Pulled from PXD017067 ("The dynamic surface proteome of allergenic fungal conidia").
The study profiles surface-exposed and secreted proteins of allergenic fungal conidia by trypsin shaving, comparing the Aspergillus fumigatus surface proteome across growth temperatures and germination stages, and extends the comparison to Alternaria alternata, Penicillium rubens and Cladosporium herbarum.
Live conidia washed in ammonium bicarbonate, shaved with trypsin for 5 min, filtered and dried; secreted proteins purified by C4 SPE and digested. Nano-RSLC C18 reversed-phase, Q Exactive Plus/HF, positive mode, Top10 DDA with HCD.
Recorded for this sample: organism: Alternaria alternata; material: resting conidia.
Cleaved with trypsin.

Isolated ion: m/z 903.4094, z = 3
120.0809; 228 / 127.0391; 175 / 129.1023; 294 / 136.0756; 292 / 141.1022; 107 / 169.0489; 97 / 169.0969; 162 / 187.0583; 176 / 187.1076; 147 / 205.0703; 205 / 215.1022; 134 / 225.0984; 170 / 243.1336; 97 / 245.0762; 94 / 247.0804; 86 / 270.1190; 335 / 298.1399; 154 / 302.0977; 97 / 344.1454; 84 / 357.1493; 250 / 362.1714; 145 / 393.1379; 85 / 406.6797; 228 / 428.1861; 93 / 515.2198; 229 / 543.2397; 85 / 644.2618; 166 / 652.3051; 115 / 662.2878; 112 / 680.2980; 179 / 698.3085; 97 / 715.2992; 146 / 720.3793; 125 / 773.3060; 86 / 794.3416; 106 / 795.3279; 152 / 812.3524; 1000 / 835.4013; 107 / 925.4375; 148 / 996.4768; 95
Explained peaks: y2+ = 270.1190, y3+ = 357.1493, y4+ = 428.1861, y5+ = 515.2198, y6+ = 644.2618, y7+ = 715.2992, y8+ = 812.3524, y8++ = 406.6797, y9+ = 925.4375, y10+ = 996.4768, b6+ = 720.3793, b7+ = 835.4013, y8-H2O+ = 794.3416, y8-NH3+ = 795.3279, internal PA-CO = 141.1022, internal PA = 169.0969, internal VD-CO = 187.1076, internal VD = 215.1022, internal SH = 225.0984, internal DE = 245.0762, internal PAE = 298.1399, internal DEG = 302.0977, internal DVE = 344.1454, internal VDF = 362.1714, internal YND = 393.1379, internal PAESAS = 543.2397, Imm-F = 120.0809, Imm-Y = 136.0756
Candidates, best first:
* MKVDFVDVEYNDEGAALPAESASHN, 90%
Chemical formula: C116H174N30O43S; Matched intensity: 75%; Measured neutral mass: 2707.206 Da; Specificity: one end was not made by the enzyme; Residues whose order the peaks leave open: M1-V6, V8-A15, H24-N25